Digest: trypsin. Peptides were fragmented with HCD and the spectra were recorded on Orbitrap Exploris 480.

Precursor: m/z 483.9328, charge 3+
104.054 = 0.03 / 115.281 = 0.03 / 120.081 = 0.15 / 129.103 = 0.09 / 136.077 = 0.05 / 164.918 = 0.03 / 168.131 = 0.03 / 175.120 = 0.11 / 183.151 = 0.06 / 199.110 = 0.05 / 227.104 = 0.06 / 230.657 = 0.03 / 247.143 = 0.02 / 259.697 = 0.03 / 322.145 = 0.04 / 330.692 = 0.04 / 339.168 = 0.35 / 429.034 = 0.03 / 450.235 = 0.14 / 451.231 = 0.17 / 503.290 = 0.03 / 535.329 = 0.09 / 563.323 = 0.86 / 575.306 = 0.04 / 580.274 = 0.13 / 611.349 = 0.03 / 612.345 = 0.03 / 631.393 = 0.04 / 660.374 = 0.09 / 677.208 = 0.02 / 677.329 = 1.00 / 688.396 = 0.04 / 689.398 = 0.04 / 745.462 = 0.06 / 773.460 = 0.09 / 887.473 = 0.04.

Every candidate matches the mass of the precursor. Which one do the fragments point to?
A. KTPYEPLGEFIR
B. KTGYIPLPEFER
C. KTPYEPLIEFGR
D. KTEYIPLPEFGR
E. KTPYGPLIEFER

B = KTGYIPLPEFER.

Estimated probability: 99%
Peak annotations: immonium F = 120.081, immonium Y = 136.077, y1 = 175.120, internal PE-CO = 199.110, internal PE = 227.104, b6²⁺ = 330.692, y5²⁺ = 339.168, b4 = 450.235, y3 = 451.231, a5 = 535.329, b5 = 563.323, y4 = 580.274, b6 = 660.374, y5 = 677.329, a7 = 745.462, b7 = 773.460, y7 = 887.473